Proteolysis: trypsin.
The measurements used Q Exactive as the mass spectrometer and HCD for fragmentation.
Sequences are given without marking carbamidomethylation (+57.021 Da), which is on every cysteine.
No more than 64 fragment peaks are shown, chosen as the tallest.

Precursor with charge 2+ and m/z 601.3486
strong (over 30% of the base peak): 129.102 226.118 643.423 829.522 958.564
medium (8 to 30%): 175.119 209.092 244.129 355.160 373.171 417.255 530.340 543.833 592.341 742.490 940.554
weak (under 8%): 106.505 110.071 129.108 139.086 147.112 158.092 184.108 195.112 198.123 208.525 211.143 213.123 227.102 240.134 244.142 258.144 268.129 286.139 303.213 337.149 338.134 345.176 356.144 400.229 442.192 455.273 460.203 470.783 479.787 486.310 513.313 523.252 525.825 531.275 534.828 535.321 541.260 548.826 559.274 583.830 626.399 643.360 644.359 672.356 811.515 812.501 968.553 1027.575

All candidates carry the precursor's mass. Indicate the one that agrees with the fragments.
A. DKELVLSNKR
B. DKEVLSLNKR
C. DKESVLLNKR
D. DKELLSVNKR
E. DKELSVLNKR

Answer C: DKESVLLNKR.

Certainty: 99%
Fragment assignments: 175.119 y1 | 303.213 y2 | 417.255 y3 | 530.340 y4 | 643.423 y5 | 742.490 y6 | 829.522 y7 | 958.564 y8 | 479.787 y8^2 | 543.833 y9^2 | 244.129 b2 | 373.171 b3 | 460.203 b4 | 559.274 b5 | 672.356 b6 | 1027.575 b9 | 158.092 y1-NH3 | 400.229 y3-NH3 | 513.313 y4-NH3 | 626.399 y5-NH3 | 811.515 y7-H2O | 812.501 y7-NH3 | 940.554 y8-H2O | 470.783 y8-H2O^2 | 534.828 y9-H2O^2 | 535.321 y9-NH3^2 | 226.118 b2-H2O | 227.102 b2-NH3 | 355.160 b3-H2O | 356.144 b3-NH3 | 442.192 b4-H2O | 541.260 b5-H2O | 345.176 a3 | 531.275 a5 | 644.359 a6 | 592.341 p-H2O^2 | 240.134 KE-H2O internal | 258.144 KE internal